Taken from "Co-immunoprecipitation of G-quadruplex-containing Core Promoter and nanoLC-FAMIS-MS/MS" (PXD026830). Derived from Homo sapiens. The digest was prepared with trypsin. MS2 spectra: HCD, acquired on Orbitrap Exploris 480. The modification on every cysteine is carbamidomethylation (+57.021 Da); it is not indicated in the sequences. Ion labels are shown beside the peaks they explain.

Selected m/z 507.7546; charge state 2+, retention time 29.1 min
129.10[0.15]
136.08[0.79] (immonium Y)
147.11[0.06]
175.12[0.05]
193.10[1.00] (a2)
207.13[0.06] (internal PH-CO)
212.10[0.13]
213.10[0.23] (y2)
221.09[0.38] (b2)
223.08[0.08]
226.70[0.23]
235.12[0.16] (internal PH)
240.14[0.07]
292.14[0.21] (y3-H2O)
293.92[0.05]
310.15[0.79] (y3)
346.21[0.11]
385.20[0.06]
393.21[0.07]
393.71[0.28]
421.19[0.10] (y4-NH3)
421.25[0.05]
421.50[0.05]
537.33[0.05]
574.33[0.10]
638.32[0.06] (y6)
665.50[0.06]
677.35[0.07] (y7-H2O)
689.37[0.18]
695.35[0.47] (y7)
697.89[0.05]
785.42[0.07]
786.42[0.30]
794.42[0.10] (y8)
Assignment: GYVGSIQPHG
Conf.: very high
Elemental formula: C45H67N13O14; Monoisotopic mass: 1013.4930 Da; Backbone bonds with an ion: 5 of 9; Source protein: Protein RRP5 homolog (PDCD11, Q14690); Precursor neutral mass: 1013.495 Da; Specificity: one end was not made by the enzyme